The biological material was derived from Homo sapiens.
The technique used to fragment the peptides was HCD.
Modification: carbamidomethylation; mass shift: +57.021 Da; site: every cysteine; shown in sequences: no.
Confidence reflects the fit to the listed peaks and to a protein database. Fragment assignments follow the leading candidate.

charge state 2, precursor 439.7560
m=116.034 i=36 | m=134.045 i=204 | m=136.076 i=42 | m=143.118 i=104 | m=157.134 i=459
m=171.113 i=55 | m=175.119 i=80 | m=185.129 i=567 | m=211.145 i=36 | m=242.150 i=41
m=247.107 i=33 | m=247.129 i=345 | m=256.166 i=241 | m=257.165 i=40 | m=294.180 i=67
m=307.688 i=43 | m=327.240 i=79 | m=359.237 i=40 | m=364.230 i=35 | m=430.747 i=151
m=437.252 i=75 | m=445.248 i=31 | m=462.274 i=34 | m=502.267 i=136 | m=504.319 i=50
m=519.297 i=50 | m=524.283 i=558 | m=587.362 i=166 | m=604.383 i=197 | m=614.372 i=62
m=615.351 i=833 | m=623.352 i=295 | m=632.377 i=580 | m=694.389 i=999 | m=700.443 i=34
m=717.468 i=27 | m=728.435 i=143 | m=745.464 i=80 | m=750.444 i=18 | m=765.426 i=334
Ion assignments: imm(Y) at 136.076, int(AV-CO) at 143.118, a_2 at 157.134, int(AV) at 171.113, y_1 at 175.119, b_2 at 185.129, int(AAV) at 242.150, b_3 at 256.166, y_3 at 437.252, y_4 at 524.283, y_5 at 623.352, y_6 at 694.389, y_7 at 765.426
ID: IAAVSYVR
Est. probability: 90%
Close rivals: none close
Mods: none
Monoisotopic mass: 877.5022 Da
Matched intensity: 52%
Protein: Cerebral cavernous malformations 2 protein (CCM2, Q9BSQ5)
Protein positions: 139-146
Protein's organism: Homo sapiens
Order not fixed by the main ion series: Y6-V7